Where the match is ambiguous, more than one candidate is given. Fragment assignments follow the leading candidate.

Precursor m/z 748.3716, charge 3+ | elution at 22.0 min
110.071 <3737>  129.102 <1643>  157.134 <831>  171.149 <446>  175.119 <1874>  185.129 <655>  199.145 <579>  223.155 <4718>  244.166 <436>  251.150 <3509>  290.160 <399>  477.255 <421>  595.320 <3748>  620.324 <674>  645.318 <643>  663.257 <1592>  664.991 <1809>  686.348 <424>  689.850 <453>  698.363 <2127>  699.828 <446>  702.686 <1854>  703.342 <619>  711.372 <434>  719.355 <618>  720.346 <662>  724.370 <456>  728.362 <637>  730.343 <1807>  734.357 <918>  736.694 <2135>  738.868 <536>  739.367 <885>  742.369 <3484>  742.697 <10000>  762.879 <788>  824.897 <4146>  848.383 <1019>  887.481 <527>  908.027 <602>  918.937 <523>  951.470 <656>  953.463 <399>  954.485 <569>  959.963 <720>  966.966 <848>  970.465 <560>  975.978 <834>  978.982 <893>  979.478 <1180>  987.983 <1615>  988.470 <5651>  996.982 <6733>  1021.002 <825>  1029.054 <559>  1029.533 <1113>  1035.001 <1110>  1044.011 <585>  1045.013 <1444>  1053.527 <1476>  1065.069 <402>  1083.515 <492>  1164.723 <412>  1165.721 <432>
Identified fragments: 175.119 (y1) | 595.320 (y5) | 954.485 (y8) | 1083.515 (y9) | 698.363 (y11^2+) | 762.879 (y12^2+) | 996.982 (y17^2+) | 664.991 (y17^3+) | 1053.527 (y18^2+) | 702.686 (y18^3+) | 251.150 (b2) | 719.355 (b7) | 848.383 (b8) | 645.318 (b11^2+) | 824.897 (b14^2+) | 953.463 (b17^2+) | 1035.001 (b18^2+) | 689.850 (y11-17^2+) | 959.963 (y16-17^2+) | 987.983 (y17-18^2+) | 988.470 (y17-17^2+) | 1045.013 (y18-17^2+) | 290.160 (b3-18) | 223.155 (a2) | 742.369 (precursor-18^3+) | 742.697 (precursor-17^3+) | 110.071 (imm H)
Proposed peptides:
1) HIGPQGEERREMLDSLGYR (99%)
Modified residues: none
Monoisotopic mass: 2242.0913 Da
Mass error: +0.7 ppm
Explained intensity: 70%
Cleavages seen: 9 of 18
Species: Akkermansia muciniphila
Precursor neutral mass: 2242.093 Da
Residues whose order the peaks leave open: G3-E7, M12-D14, S15-G17

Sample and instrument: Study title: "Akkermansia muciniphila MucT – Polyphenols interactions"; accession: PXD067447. Sampled organism(s): Akkermansia muciniphila ATCC BAA-835. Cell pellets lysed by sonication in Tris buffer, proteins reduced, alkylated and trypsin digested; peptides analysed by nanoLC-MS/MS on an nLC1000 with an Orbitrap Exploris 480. The sample: strain: MucT (ATCC BAA-835); material: cells; medium: basal medium; treatment: vehicle control; time: 21 h. Enzyme: trypsin. Tandem mass spectra were obtained on Orbitrap Exploris 480 by means of HCD fragmentation.